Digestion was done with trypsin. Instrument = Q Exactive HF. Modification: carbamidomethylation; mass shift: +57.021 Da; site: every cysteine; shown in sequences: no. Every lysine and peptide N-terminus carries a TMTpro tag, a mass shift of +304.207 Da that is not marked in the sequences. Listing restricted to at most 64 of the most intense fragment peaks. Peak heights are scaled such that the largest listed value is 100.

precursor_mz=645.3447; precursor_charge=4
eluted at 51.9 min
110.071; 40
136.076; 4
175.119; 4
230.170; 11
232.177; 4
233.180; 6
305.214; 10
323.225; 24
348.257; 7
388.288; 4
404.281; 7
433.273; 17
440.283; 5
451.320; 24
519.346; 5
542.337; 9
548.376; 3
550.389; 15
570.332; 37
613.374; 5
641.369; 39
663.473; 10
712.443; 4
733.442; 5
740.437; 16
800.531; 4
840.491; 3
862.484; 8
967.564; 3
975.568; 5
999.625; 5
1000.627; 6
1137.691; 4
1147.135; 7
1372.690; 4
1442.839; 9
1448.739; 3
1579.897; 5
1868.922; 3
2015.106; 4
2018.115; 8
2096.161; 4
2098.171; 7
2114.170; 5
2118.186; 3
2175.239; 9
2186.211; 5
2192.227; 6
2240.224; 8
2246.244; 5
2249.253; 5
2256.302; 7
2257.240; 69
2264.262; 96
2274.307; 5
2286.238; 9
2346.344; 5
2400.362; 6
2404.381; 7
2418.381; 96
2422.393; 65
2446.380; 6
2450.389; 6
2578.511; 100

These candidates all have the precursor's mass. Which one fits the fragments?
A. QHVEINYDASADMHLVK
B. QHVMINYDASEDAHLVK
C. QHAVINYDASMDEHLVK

QHAVINYDASMDEHLVK, option C.

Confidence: 0.99
What each peak is:
imm(H): 110.071
imm(Y): 136.076
cleaved tag: 305.214
b1: 433.273
y1: 451.320
a2: 542.337
y2: 550.389
b2: 570.332
a3: 613.374
b3: 641.369
y3: 663.473
a4: 712.443
b4: 740.437
y4: 800.531
b6: 967.564
y10: 1448.739